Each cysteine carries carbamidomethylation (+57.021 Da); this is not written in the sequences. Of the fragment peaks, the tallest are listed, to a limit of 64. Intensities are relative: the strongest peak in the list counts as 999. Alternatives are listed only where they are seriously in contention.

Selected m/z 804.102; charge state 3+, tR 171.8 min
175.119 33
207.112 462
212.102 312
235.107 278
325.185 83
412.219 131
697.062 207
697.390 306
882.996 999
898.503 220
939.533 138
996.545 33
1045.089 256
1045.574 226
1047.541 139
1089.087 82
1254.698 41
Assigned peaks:
* 898.503 = y9+
* 1254.698 = y12+
* 882.996 = y17++
* 939.533 = y18++
* 996.545 = y19++
* 1045.089 = y20++
* 697.062 = y20+++
* 235.107 = b2+
* 1045.574 = b20++
* 1089.087 = b21++
* 207.112 = a2+
* 212.102 = PN internal
* 325.185 = PNL internal
* 412.219 = SPNL internal
First choice: SFSPNLPSNLVLDKPVNGPLSSK (90%)
PTMs: none; Formula: C108H176N28O34; Calculated monoisotopic mass: 2409.2904 Da; Bond coverage: 9 of 22; Protein's organism: Pseudomonas putida; Residues the ladder does not order: S1-F2, P7-V11, L12-K14, P15-L20, S22-K23

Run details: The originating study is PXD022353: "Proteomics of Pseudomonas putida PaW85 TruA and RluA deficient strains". In terms of species, the sample is from Pseudomonas putida KT2440. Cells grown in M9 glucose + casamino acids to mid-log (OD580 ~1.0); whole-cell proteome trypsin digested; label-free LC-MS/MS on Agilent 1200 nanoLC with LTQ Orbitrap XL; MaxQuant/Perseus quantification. Sample conditions: strain: PaW85 (KT2440 isogenic); material: whole cells; genotype: truA deletion; medium: M9 glucose + casamino acids; time: mid-log phase. The protein sample was treated with trypsin for digestion. The mass spectrometer was LTQ Orbitrap XL.